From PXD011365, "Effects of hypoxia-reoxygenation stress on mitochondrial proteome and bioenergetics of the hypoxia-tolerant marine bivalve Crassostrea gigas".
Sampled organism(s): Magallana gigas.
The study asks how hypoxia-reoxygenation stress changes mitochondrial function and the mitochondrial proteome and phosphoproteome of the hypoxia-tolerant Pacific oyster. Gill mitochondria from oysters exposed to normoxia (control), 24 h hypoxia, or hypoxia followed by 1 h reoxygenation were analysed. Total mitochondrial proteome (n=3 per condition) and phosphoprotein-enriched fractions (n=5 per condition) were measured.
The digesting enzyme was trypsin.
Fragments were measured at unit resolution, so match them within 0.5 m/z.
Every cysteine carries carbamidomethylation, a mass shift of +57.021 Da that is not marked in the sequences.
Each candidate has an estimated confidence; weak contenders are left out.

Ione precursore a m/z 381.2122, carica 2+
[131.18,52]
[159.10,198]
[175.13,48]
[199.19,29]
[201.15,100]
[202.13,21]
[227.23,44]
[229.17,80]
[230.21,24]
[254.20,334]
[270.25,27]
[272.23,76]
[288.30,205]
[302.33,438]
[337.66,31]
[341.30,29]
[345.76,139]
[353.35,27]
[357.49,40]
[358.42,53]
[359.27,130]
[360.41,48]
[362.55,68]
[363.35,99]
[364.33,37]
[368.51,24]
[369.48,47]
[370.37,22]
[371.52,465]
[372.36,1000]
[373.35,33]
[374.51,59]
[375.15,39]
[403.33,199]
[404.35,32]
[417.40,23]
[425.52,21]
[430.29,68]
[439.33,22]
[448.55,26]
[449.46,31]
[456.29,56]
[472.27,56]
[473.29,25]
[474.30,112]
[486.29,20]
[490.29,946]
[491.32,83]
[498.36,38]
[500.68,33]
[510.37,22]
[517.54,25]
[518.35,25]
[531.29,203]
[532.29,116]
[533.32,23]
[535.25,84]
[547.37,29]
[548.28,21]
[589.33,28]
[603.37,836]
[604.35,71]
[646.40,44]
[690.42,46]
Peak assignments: [(175.13, "y1"), (288.30, "y2"), (403.33, "y3"), (490.29, "y4"), (603.37, "y5"), (302.33, "y5 2+"), (690.42, "y6"), (345.76, "y6 2+"), (159.10, "b2"), (272.23, "b3"), (359.27, "b4"), (474.30, "b5"), (270.25, "y2-H2O"), (472.27, "y4-H2O"), (254.20, "b3-H2O"), (341.30, "b4-H2O"), (456.29, "b5-H2O"), (131.18, "a2"), (372.36, "precursor-H2O 2+"), (404.35, "y3 iso1"), (491.32, "y4 iso1"), (604.35, "y5 iso1")]
Hits:
1. ASISDLR - 99%
Modified residues: none; Monoisotopic mass: 760.4079 Da; Backbone bonds with an ion: 6 of 6